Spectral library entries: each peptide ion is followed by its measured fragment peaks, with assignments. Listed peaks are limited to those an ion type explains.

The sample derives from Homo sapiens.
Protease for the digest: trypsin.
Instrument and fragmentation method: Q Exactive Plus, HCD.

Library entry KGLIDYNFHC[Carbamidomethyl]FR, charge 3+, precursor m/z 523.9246
110.071,"56" "imm. H"
120.081,"80" "imm. F"
136.076,"92" "imm. Y"
175.119,"67" "y1"
310.141,"38" "y4++"
482.220,"90" "y3"
518.253,"100" "precursor-NH3+++"
579.751,"40" "y8++"
619.277,"76" "y4"
636.288,"65" "y9++"
721.328,"65" "y11++"
766.351,"79" "y5"
880.405,"49" "y6"
1158.486,"41" "y8"
Match confidence: 99%

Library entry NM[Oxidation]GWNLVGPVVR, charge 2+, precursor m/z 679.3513
175.119,"43" "y1"
262.086,"69" "b2"
527.331,"100" "y5"
626.400,"55" "y6"
739.484,"27" "y7"
Match confidence: 90%

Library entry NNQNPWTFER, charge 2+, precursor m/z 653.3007
120.081,"23" "imm. F"
175.119,"33" "y1"
212.067,"17" "b2-NH3"
229.093,"30" "b2"
304.162,"13" "y2"
340.128,"26" "b3-NH3"
357.154,"29" "b3"
552.270,"23" "y4"
835.408,"100" "y6"
932.437,"46" "y7-NH3"
949.442,"17" "y7"
Match confidence: 99%

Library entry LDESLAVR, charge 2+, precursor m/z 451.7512
158.093,"4" "y1-NH3"
171.113,"4" "int. AV"
175.118,"11" "y1"
201.123,"100" "a2"
229.117,"18" "b2"
328.196,"2" "y3-NH3"
345.225,"23" "y3"
458.309,"11" "y4"
545.341,"51" "y5"
656.372,"15" "y6-H2O"
674.383,"85" "y6"
Match confidence: 98%

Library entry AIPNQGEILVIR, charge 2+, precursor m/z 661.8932
157.133,"45" "a2"
212.102,"57" "int. PN"
288.204,"40" "y2"
500.360,"20" "y4"
561.315,"32" "y10-NH3++"
569.832,"100" "y10++"
613.445,"35" "y5"
742.484,"31" "y6"
799.505,"73" "y7"
927.558,"68" "y8"
1041.612,"65" "y9"
1138.659,"82" "y10"
Match confidence: 99%